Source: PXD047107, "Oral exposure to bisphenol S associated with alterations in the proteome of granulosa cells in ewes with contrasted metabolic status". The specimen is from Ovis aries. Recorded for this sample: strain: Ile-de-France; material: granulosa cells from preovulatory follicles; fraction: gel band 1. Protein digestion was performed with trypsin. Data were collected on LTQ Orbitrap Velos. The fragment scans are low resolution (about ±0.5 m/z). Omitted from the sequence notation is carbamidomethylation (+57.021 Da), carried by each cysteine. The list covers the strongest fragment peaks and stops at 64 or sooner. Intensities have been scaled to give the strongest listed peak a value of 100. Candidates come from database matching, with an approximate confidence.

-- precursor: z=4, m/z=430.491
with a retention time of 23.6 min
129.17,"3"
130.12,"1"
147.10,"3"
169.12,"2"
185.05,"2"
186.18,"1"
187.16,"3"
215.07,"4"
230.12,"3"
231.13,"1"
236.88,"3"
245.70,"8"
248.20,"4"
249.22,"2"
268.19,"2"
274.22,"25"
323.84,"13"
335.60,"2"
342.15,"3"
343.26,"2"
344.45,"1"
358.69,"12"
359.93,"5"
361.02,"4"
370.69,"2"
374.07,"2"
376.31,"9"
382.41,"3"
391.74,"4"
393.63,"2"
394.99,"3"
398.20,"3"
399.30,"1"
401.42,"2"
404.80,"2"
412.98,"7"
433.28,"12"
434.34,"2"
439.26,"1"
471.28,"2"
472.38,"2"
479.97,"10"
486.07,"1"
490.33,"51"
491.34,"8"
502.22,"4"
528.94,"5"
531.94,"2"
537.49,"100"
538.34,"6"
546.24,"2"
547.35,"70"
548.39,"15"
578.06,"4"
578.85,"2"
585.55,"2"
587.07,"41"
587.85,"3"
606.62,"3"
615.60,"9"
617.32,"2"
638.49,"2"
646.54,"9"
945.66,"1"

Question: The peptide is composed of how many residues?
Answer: Peptide length = 16 residues.

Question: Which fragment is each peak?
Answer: y1 +K 147.10, y2 +T 248.20, y3 +Q 376.31, y4 +G 433.28, y5 +G 490.33, y5++ 245.70, y6 +G 547.35, y6++ 274.22, y7 +V 646.54, y7++ 323.84, b8++ 479.97, b9++ +D 537.49, b9+++ 358.69, b10++ +V 587.07, b11++ +G 615.60, y1-H2O 129.17, b10-H2O++ 578.06, y4 M+1 434.34, y5 M+1 491.34, y6 M+1 548.39

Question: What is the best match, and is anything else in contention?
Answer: KTKPYIQVDVGGGQTK 99%

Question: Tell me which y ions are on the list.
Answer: y1, y2, y3, y4, y5, y6 and y7.

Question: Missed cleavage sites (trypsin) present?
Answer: 1 altogether: after K1.

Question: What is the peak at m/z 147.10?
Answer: It is y1 at m/z 147.10: the last residue (K), charge 1+.